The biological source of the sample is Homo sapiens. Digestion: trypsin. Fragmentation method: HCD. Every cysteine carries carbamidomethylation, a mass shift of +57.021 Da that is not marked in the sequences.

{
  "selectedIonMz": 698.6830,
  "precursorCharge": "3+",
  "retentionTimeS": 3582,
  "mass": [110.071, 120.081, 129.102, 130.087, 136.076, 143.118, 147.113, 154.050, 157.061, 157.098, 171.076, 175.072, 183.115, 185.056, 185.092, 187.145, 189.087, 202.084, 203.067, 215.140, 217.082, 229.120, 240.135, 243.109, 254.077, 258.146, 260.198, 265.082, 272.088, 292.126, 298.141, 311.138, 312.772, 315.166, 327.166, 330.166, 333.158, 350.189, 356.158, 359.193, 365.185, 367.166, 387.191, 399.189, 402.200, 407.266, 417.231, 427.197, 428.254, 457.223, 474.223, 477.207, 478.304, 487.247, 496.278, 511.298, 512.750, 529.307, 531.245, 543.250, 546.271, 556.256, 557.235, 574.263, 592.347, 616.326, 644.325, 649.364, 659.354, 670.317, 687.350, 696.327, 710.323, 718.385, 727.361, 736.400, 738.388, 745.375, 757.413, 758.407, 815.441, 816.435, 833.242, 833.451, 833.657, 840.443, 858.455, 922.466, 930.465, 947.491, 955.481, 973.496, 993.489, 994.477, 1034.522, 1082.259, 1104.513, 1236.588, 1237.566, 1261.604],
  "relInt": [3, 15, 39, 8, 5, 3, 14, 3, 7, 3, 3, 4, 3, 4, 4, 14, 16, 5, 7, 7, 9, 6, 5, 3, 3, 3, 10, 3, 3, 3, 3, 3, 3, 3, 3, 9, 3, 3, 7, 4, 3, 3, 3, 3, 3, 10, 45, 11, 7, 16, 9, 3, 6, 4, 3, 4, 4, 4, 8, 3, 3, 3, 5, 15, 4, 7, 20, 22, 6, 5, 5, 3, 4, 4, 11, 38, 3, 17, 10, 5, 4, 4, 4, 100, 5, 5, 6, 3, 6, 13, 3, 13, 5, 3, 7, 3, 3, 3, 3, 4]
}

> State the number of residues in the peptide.
20 residues.

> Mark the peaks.
147.113 = y1, 260.198 = y2, 407.266 = y3, 478.304 = y4, 592.347 = y5, 649.364 = y6, 736.400 = y7, 833.451 = y8, 417.231 = y8++, 947.491 = y9, 1034.522 = y10, 1236.588 = y12, 217.082 = b2, 474.223 = b4, 531.245 = b5, 644.325 = b6, 745.375 = b7, 858.455 = b8, 973.496 = b9, 487.247 = b9++, 1261.604 = b12, 129.102 = y1-H2O, 130.087 = y1-NH3, 718.385 = y7-H2O, 815.441 = y8-H2O, 816.435 = y8-NH3, 930.465 = y9-NH3, 327.166 = b3-H2O, 727.361 = b7-H2O, 840.443 = b8-H2O, 955.481 = b9-H2O, 189.087 = a2, 157.061 = internal SS-H2O, 157.098 = internal PS-CO, 175.072 = internal SS, 185.056 = internal N[Deamidated]S-H2O, 185.092 = internal PS, 187.145 = internal IT-CO, 202.084 = internal SN, 203.067 = internal N[Deamidated]S, 215.140 = internal IT, 229.120 = internal LN[Deamidated], 240.135 = internal EK-H2O, 243.109 = internal GNA, 258.146 = internal EK, 315.166 = internal KEG, 330.166 = internal TLN[Deamidated], 333.158 = internal NAF, 356.158 = internal NPSG, 387.191 = internal EKE, 427.197 = internal PSGNA, 428.254 = internal KEGI, 574.263 = internal PSGNAF, 120.081 = immonium F

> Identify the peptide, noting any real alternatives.
  SEKEGITLN[Deamidated]SSNPSGNAFLK: 0.99

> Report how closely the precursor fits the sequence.
Against the calculated m/z of 698.6832, the error is -0.2 ppm.

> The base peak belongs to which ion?
m/z 833.451 is due to y8, that is, the last 8 residues (PSGNAFLK), charge 1+.